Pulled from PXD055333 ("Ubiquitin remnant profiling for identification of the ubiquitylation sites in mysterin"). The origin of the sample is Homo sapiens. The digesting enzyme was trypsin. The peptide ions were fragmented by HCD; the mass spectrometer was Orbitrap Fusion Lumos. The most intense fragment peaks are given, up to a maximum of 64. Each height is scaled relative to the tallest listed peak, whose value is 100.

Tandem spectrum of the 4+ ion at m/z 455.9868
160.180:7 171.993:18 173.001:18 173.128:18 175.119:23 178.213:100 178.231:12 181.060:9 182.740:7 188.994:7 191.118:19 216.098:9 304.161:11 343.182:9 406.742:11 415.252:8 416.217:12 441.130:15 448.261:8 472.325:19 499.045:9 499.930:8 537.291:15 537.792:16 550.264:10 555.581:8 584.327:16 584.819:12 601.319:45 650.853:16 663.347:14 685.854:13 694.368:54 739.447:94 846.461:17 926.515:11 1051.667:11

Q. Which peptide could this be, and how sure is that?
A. AFSQSVQK(gg)IREEER 99%

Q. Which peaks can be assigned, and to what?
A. 694.368 = y10²⁺ | 601.319 = y8²⁺ | 175.119 = y1 | 191.118 = a2 | 537.792 = y7²⁺+i | 650.853 = y9²⁺ | 537.291 = y7²⁺ | 685.854 = b11-H2O²⁺ | 416.217 = y6²⁺ | 304.161 = y2